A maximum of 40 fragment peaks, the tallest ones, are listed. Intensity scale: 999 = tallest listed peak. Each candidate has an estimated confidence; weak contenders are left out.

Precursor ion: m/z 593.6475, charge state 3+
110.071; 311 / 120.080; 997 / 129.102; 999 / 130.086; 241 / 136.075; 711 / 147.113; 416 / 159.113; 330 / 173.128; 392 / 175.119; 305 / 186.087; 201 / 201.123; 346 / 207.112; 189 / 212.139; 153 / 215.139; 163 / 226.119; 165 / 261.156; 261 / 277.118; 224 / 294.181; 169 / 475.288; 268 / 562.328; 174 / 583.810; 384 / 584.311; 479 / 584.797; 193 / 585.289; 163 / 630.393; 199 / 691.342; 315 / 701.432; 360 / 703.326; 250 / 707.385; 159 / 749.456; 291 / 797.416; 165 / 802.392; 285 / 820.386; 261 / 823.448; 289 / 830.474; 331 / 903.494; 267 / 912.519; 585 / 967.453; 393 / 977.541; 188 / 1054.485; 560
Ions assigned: F immonium = 120.080; y1-H2O = 129.102; y1-NH3 = 130.086; y1 = 147.113; y5 = 630.393; y6 = 701.432; b7 = 703.326; b8 = 802.392; y7 = 830.474; y8 = 977.541
Leading candidate: SDKATAEVFEAAK(cam)NLK
Posterior probability: 35%
Precursor neutral mass: 1777.921 Da

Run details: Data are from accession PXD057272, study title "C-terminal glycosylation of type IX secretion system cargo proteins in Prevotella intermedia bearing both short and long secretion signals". The sample was taken from Prevotella intermedia ATCC 25611 = DSM 20706. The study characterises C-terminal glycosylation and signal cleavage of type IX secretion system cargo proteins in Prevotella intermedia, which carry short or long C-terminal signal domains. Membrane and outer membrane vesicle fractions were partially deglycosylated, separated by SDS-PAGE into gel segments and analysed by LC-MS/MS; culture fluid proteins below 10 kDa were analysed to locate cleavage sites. Experimental condition: strain: ATCC 25611; medium: brain-heart infusion and tryptic soy broth with hemin, vitamin K and cysteine; time: 24 h growth. The protease here was trypsin. The data come from Orbitrap Fusion Lumos.